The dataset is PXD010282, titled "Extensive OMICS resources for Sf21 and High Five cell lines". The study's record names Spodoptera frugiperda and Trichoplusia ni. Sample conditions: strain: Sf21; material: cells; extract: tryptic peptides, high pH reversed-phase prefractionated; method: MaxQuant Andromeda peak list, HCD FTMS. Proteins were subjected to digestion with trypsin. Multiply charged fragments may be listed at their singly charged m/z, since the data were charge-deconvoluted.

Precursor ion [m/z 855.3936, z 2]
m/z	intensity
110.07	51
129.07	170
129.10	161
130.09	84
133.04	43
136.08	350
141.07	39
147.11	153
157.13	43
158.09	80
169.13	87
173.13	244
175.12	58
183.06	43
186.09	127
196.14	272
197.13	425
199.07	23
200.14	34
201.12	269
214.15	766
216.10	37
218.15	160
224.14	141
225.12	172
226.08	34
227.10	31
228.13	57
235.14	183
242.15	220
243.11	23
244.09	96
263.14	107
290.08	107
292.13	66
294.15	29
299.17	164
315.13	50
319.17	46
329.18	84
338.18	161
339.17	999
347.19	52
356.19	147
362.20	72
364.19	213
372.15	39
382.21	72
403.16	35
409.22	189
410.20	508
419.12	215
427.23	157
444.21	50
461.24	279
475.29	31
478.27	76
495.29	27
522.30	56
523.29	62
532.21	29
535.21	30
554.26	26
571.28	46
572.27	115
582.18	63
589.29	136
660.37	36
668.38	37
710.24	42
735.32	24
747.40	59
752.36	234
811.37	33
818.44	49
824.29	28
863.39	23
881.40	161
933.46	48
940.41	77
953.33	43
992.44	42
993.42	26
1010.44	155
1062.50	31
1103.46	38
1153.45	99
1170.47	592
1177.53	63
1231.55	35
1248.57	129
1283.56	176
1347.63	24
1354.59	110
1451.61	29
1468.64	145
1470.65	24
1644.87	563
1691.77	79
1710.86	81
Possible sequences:
* QINAIC(+57.02)EEYQNEAK, probability 99%
Calculated mass: 1708.7726 Da
Precursor mass error: -0.0 ppm
Cleavages seen: 12 of 13
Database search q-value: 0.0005
Order not shown by the fragments: Q1-I2
Peak identities:
129.10,y1-H2O
130.09,y1-NH3
133.04,immonium C(cam)
136.08,immonium Y
147.11,y1
158.09,int. NA-CO
186.09,int. NA
200.14,y2-H2O
201.12,y2-NH3
214.15,a2
216.10,int. NE-CO
218.15,y2
224.14,b2-H2O
225.12,b2-NH3
226.08,int. NE-H2O
228.13,int. IN
242.15,b2
243.11,int. QN
244.09,int. NE
290.08,int. C(+57.02)E
292.13,int. YQ
299.17,int. INA
315.13,int. NEA
329.18,y3-H2O
338.18,b3-H2O
339.17,b3-NH3
347.19,y3
356.19,b3
372.15,int. QNE
409.22,b4-H2O
410.20,b4-NH3
419.12,int. C(+57.02)EE
427.23,b4
444.21,y4-NH3
461.24,y4
522.30,b5-H2O
523.29,b5-NH3
532.21,int. IC(+57.02)EE
535.21,int. EYQN
571.28,y5-H2O
572.27,y5-NH3
582.18,int. C(+57.02)EEY
589.29,y5
752.36,y6
811.37,b7-H2O
863.39,y7-H2O
881.40,y7
940.41,b8-H2O
992.44,y8-H2O
993.42,y8-NH3
1010.44,y8
1153.45,y9-NH3
1170.47,y9
1231.55,b10-H2O
1283.56,y10
1354.59,y11
1451.61,y12-NH3
1468.64,y12